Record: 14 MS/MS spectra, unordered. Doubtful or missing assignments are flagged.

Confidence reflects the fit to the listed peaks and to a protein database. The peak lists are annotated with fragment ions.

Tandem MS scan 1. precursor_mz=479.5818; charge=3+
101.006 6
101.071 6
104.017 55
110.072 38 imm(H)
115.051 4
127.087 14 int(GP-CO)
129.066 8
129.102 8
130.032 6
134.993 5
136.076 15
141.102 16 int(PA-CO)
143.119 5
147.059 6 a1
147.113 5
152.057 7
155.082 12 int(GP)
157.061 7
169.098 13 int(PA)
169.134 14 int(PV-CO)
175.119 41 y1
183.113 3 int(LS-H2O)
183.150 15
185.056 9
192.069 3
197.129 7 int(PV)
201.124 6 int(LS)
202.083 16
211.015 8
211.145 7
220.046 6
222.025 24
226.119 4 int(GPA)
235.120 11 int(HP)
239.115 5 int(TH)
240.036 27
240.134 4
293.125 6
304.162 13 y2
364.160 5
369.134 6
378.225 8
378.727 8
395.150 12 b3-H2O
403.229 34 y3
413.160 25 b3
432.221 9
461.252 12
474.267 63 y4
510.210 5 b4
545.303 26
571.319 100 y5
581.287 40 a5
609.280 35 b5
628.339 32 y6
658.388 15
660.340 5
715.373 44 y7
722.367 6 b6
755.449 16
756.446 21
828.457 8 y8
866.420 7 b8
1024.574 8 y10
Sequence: C[+71.0371]THPVLSGPAVER
Match probability: 0.90

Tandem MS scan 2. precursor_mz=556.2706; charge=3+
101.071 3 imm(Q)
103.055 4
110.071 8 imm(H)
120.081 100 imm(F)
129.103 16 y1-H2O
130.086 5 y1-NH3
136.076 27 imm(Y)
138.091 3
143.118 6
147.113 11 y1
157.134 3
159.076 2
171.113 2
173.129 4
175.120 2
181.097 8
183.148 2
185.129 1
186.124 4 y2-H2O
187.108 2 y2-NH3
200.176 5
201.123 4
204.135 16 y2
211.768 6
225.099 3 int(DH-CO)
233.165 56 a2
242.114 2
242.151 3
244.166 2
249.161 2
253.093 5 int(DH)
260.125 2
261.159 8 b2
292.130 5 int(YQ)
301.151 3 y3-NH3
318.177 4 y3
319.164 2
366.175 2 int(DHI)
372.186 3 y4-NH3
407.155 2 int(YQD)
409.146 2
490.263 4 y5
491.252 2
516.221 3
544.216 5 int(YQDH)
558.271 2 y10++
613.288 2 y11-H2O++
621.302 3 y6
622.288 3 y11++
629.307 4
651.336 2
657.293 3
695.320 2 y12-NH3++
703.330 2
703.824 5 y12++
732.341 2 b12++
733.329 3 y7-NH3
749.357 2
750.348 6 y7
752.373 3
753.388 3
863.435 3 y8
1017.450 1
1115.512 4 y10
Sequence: FIYQDHIQ[+0.9840]MTANGK
Match probability: 0.50
Other candidates: FIYQDHIQMTAN[+0.9840]GK 0.45

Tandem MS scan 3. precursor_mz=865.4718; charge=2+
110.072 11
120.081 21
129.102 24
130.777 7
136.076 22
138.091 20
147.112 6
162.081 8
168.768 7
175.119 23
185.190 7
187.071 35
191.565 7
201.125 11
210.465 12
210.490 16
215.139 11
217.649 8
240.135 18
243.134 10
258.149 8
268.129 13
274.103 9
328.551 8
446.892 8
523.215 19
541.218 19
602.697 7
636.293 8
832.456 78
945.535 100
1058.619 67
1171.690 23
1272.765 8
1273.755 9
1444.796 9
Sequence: not identified

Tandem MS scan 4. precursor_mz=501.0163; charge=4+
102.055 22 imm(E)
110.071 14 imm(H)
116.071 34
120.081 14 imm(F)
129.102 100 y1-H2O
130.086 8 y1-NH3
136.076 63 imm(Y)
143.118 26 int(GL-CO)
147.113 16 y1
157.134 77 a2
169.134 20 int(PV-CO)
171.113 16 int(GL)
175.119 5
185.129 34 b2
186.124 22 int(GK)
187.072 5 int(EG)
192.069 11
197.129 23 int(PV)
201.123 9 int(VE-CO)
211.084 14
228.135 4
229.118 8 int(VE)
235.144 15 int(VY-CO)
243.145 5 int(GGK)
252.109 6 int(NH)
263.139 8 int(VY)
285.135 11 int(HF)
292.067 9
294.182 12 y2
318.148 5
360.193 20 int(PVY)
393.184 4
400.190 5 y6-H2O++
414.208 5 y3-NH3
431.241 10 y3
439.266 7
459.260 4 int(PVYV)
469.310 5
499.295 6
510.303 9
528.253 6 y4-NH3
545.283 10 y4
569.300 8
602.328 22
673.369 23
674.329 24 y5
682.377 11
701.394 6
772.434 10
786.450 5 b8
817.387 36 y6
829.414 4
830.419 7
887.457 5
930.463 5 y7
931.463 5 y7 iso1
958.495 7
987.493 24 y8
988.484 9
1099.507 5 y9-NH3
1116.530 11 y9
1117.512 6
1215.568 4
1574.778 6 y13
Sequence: LAGGKPVYVEGLE[+14.0157]ENHFK
Match probability: 0.85

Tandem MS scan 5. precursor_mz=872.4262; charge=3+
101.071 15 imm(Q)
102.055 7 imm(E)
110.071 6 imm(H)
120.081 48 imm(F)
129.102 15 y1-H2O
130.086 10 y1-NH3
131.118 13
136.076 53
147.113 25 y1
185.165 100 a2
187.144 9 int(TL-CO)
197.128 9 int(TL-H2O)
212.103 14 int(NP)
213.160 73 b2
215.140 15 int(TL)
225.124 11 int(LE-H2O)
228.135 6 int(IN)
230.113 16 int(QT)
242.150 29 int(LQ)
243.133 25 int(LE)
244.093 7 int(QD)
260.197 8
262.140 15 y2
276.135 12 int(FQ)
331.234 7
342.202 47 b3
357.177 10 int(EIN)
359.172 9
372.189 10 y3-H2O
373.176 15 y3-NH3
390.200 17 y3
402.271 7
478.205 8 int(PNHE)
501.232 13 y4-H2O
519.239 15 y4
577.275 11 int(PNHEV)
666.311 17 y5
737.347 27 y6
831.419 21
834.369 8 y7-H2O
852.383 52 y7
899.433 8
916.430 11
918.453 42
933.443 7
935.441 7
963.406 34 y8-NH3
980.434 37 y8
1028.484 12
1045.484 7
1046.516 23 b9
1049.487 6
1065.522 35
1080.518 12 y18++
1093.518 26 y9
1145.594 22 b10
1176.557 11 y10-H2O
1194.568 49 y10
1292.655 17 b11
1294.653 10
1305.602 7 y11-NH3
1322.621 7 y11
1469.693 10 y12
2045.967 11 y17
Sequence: VLEINPNHEVFQTLQDAFEQDK with an M+1 precursor
Match probability: 0.90

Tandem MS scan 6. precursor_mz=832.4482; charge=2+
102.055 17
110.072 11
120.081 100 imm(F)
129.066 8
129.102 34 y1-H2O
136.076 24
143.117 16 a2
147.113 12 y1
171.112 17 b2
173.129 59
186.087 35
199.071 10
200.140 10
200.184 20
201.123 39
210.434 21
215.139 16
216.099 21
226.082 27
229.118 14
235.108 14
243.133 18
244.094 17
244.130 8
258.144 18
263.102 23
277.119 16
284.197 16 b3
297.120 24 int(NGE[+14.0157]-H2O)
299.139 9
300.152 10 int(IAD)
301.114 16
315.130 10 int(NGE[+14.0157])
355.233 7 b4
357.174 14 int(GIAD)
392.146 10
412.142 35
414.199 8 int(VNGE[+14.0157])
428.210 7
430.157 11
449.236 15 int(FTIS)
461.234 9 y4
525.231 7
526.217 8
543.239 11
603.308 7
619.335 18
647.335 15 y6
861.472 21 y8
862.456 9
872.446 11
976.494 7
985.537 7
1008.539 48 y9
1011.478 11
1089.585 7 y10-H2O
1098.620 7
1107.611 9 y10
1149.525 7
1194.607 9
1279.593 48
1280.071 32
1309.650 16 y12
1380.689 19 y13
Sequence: IGIADSVFTISVNGE[+14.0157]K
Match probability: 0.70

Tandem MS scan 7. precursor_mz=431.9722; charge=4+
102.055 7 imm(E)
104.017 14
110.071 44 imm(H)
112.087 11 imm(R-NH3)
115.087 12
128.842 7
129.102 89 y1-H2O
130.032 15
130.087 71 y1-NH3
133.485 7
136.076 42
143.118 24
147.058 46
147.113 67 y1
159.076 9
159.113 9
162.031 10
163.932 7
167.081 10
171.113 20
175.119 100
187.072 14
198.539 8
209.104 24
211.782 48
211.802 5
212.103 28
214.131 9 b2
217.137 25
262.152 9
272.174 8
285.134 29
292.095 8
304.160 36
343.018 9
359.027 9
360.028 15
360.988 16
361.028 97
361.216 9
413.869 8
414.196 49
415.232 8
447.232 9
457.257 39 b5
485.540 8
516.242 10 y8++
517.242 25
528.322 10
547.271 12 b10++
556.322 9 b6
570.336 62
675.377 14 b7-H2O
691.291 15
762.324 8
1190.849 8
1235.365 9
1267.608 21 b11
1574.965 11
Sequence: GRGVSVHREDC[+71.0371]PNVK with an M+1 precursor
Match probability: 0.85

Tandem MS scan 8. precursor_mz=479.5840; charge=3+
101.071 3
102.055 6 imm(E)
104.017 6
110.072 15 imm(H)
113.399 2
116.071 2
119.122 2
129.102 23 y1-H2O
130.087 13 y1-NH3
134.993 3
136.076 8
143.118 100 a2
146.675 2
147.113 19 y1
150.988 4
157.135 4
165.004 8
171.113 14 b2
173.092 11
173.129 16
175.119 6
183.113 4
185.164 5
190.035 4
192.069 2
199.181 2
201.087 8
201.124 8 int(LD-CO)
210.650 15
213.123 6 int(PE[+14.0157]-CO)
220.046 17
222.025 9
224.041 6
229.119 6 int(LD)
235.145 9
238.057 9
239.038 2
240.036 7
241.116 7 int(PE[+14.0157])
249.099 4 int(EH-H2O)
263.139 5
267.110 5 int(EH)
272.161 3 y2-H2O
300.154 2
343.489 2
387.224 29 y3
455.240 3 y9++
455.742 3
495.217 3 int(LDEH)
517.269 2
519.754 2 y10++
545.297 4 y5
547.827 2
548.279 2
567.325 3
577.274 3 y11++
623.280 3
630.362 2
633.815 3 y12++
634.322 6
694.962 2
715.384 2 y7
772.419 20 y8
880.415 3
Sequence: AVLDEHGAVSAPE[+14.0157]K
Match probability: 0.90

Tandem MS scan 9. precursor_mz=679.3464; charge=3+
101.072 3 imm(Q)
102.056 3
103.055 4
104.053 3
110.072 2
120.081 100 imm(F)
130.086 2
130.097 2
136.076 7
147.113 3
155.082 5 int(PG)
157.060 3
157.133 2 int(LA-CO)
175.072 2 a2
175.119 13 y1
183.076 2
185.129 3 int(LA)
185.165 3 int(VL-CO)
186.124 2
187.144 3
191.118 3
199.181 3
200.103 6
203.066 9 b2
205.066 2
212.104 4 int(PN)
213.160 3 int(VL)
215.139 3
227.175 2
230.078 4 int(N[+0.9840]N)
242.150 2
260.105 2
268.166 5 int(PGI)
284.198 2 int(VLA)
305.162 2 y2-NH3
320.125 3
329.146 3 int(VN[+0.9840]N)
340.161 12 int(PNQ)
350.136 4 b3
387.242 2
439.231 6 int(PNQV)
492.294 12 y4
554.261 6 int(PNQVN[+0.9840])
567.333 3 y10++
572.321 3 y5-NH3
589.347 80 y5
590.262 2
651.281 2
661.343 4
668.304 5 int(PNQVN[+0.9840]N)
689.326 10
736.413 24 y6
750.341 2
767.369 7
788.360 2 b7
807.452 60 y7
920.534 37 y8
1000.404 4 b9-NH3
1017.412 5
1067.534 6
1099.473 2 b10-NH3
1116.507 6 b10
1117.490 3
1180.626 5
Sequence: SDFPNQVN[+0.9840]NVLAFPGIFR
Match probability: 0.60
Other candidates: SDFPNQVNN[+0.9840]VLAFPGIFR 0.20; SDFPN[+0.9840]QVNNVLAFPGIFR 0.10

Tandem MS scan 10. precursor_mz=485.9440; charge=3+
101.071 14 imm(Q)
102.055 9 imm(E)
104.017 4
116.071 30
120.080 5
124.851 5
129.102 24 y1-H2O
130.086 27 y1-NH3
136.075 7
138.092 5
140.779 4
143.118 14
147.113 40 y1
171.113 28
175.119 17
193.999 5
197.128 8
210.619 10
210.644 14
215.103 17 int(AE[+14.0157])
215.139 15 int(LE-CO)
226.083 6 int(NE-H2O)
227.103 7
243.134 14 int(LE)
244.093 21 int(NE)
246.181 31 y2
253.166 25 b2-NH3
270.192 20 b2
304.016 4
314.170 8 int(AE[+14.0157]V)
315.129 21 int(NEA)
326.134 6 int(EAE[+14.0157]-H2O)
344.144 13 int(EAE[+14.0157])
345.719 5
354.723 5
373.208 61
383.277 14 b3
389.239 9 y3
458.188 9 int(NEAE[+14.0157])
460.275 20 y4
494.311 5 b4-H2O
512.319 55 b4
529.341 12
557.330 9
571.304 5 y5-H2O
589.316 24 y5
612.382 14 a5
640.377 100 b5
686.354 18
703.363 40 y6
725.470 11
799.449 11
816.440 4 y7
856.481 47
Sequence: LRLEQLNEAE[+14.0157]VK
Match probability: 0.90

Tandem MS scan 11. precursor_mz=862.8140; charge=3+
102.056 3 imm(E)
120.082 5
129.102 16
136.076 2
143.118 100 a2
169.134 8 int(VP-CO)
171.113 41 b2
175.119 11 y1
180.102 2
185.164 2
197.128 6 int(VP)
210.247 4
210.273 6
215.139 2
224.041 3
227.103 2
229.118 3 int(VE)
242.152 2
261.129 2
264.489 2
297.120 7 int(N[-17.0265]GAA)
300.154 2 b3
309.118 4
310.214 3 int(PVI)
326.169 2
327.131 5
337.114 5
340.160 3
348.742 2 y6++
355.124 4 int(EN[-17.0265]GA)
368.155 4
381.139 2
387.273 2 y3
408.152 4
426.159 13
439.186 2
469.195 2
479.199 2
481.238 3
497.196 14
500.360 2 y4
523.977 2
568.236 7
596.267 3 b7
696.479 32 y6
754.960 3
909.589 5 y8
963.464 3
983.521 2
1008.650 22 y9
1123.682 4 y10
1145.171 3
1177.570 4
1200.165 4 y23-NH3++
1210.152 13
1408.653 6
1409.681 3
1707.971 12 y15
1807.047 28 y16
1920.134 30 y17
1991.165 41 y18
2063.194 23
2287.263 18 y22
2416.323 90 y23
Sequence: AVEN[-17.0265]GAAAIVAEREVDVNVPVIIVR
Match probability: 0.70

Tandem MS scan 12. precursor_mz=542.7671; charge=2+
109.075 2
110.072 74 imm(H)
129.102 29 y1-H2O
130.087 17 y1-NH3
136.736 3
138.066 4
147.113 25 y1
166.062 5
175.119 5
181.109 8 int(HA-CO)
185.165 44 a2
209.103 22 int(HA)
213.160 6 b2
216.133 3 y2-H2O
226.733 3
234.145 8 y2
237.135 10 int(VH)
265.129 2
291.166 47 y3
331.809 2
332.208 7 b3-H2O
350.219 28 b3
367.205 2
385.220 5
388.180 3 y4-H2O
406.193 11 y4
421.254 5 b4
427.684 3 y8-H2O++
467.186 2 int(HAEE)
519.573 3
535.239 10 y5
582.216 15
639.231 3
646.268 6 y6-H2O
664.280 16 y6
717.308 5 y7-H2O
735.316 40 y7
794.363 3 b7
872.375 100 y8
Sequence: LVHAEEN[+0.9840]GSK
Match probability: 0.99

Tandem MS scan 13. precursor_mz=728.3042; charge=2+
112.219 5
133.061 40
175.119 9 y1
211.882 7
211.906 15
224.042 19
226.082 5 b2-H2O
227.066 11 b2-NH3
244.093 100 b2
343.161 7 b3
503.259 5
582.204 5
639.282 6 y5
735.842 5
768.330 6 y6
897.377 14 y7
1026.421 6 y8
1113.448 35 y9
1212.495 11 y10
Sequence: DQVSEEETN[-17.0265]HER
Match probability: 0.70

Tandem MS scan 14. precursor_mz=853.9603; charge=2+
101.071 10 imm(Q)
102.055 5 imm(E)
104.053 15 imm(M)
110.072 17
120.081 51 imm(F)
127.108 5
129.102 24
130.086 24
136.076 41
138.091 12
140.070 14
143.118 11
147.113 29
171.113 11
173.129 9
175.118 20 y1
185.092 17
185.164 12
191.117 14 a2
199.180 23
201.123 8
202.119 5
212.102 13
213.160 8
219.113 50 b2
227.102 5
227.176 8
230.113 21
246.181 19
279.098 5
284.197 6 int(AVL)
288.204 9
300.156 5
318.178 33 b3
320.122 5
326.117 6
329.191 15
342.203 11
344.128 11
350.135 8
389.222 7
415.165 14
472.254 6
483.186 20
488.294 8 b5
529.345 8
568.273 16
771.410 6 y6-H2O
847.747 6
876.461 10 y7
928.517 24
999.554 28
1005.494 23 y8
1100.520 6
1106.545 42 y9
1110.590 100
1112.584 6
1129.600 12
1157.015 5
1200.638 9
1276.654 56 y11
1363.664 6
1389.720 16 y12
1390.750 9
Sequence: FAVLGLTESLMQE[+14.0157]VR
Match probability: 0.70

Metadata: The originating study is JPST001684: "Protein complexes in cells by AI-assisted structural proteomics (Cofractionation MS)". The sample analysed here came from Bacillus subtilis subsp. subtilis str. 168. Cleaved with trypsin. Instrument = Q Exactive.